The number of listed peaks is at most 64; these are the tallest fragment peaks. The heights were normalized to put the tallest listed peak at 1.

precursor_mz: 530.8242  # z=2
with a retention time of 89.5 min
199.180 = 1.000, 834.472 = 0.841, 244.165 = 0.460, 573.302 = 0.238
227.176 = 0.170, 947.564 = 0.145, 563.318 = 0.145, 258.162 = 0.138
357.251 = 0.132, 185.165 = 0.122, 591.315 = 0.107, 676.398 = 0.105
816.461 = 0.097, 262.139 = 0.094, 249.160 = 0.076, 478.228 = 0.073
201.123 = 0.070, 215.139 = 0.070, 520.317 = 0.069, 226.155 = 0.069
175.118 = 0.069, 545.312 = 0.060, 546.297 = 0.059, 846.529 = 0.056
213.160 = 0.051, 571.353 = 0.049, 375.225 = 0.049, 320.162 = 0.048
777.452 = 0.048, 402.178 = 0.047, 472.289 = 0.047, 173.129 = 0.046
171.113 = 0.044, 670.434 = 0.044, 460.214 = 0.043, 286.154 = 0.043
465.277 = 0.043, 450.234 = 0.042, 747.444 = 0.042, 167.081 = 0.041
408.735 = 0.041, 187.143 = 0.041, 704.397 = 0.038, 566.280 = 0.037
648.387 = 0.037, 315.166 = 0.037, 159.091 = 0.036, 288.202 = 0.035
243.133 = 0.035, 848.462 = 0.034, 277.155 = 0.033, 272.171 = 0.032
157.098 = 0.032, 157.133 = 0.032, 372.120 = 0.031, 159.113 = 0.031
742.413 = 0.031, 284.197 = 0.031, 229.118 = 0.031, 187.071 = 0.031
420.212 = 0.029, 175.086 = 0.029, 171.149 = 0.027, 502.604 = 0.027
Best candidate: IIGTGVYLPK
Estimated probability: 99%
Other contenders: nothing close
PTMs: none | Molecular formula: C51H85N11O13 | Error: +1.0 ppm | Order taken from the database: G5-V6, P9-K10
Annotation: GV internal 157.098; IG internal 171.113; a2 199.180; y2-H2O 226.155; b2 227.176; y2 244.165; YL-CO internal 249.160; YL internal 277.155; b3 284.197; GTGV internal 315.166; GVY internal 320.162; y3 357.251; y8-H2O++ 408.735; y9-H2O++ 465.277; y4 520.317; y6 676.398; b7 704.397; y7 777.452; y8-H2O 816.461; y8 834.472; y9 947.564

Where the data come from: This one is from Aquifex aeolicus. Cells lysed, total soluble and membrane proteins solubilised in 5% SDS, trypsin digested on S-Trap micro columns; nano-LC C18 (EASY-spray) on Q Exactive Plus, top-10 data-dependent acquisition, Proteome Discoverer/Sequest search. The sample: strain: VF5; material: cells; medium: SME mineral medium with thiosulfate under H2/CO2; time: late exponential phase; extract: total protein extract (5% SDS), S-Trap digestion. The digesting enzyme was trypsin. Spectra were acquired by HCD fragmentation.